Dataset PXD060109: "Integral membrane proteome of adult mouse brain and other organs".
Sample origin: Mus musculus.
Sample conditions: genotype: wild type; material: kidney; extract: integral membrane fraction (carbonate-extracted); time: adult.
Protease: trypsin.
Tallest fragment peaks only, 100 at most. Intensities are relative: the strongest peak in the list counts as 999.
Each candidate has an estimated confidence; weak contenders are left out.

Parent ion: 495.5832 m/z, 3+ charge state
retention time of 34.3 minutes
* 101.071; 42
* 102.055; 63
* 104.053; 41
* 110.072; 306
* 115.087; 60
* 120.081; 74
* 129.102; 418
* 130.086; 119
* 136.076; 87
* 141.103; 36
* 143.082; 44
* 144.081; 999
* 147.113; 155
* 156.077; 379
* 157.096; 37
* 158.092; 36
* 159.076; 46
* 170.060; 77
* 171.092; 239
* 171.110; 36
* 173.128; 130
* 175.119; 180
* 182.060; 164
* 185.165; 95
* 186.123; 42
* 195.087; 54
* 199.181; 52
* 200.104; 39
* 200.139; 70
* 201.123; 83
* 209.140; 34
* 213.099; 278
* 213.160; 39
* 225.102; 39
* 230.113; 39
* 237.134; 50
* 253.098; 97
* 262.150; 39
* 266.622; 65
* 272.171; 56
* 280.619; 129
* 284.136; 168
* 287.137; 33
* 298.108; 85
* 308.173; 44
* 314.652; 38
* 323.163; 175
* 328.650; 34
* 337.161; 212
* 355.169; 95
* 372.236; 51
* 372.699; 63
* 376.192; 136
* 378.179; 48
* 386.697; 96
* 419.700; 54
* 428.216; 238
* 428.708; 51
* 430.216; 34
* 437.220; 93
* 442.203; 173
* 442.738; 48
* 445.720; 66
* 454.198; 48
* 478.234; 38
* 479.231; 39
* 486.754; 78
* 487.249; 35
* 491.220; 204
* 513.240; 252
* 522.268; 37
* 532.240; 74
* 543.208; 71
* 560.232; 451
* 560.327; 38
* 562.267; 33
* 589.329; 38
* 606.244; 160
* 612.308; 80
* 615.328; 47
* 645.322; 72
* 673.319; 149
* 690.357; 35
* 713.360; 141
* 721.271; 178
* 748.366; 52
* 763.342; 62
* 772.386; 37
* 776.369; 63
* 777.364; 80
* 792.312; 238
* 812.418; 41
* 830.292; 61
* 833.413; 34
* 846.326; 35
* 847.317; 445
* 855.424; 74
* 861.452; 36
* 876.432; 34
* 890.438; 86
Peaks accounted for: 110.072 [Imm-H] | 156.077 [y1] | 195.087 [y2-H2O] | 200.104 [internal-AAG] | 213.099 [y2] | 230.113 [internal-ASA] | 280.619 [b5²⁺] | 284.136 [y3] | 287.137 [internal-SAAG] | 308.173 [internal-GHI] | 328.650 [b6-NH3²⁺] | 337.161 [b6²⁺] | 355.169 [y4] | 378.179 [b7-NH3²⁺] | 386.697 [b7²⁺] | 428.216 [b8-H2O²⁺] | 428.708 [b8-NH3²⁺] | 437.220 [b8²⁺] | 442.203 [y5] | 478.234 [b9-NH3²⁺] | 486.754 [b9²⁺] | 513.240 [y6] | 522.268 [b10²⁺] | 532.240 [a5] | 543.208 [b5-NH3] | 560.232 [b5] | 612.308 [y7] | 645.322 [a6] | 673.319 [b6] | 713.360 [y8] | 772.386 [b7] | 812.418 [y9] | 855.424 [b8-H2O]
Rank 1: NNHGHIVTVASAAGH - very high, 99%
Mods: none
Molecular formula: C62H97N23O20
Calculated monoisotopic mass: 1483.7280 Da
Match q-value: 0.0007
Taxon: Mus musculus
Neutral mass: 1483.728 Da
Specificity: one end was not made by the enzyme